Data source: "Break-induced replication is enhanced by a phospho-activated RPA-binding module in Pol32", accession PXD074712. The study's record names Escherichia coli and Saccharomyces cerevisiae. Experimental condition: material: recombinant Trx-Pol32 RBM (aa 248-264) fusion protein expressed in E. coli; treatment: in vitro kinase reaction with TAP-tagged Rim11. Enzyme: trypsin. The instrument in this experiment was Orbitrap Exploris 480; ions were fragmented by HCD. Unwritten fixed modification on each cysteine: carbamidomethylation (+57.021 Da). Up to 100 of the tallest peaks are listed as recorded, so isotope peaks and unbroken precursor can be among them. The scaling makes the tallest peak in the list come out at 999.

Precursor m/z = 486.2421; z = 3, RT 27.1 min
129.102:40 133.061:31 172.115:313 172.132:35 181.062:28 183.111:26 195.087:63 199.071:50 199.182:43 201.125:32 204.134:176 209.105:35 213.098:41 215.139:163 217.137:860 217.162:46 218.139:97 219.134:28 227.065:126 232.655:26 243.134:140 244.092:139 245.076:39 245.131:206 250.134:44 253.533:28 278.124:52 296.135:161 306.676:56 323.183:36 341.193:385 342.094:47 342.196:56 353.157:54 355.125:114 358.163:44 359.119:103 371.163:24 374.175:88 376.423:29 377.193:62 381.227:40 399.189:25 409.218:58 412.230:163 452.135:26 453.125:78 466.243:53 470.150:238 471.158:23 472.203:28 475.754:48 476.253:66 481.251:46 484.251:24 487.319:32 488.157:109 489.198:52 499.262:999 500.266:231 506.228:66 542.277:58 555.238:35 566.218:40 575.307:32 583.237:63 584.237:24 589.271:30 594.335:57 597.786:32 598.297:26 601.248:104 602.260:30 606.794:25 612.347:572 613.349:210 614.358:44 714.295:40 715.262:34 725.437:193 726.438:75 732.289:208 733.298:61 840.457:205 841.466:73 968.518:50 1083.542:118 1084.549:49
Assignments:
204.134: y(2) +GK
341.193: y(3) +H
412.230: y(4) +A
499.262: y(5) +S
250.134: y(5) 2+
612.347: y(6) +I
306.676: y(6) 2+
725.437: y(7) +L
840.457: y(8) +N[+0.9840]
968.518: y(9) +Q
1083.542: y(10) +D
542.277: y(10) 2+
606.794: y(11) 2+ +E
245.131: b(2) +ML
374.175: b(3) +E
489.198: b(4) +D
732.289: b(6) +QN[+0.9840]
129.102: y(1)-H2O
323.183: y(3)-H2O
481.251: y(5)-H2O
594.335: y(6)-H2O
475.754: y(9)-H2O 2+
476.253: y(9)-NH3 2+
597.786: y(11)-H2O 2+
715.262: b(6)-NH3
217.137: a(2)
183.111: internal IS-H2O
195.087: internal HG
201.125: internal IS
209.105: internal AH
215.139: internal LE-CO
227.065: internal ED-H2O
243.134: internal LE
244.092: internal DQ
245.076: internal ED
278.124: internal SAH-H2O
296.135: internal SAH
353.157: internal SAHG
358.163: internal LED
359.119: internal DQN[+0.9840]
409.218: internal ISAH
472.203: internal DQN[+0.9840]L
218.139: a(2) isotope
342.196: y(3) isotope
500.266: y(5) isotope
613.349: y(6) isotope
614.358: y(6) 2nd isotope
726.438: y(7) isotope
733.298: b(6) isotope
841.466: y(8) isotope
1084.549: y(10) isotope
Likeliest peptide: MLEDQN[+0.9840]LISAHGK (prob. 0.99)
Cleavages seen: 10 of 12; Source protein: cAMP-activated global transcriptional regulator CRP (crp, P0ACK0); Residues: 190-202; Protein's organism: Escherichia coli; Observed mass: 1455.704 Da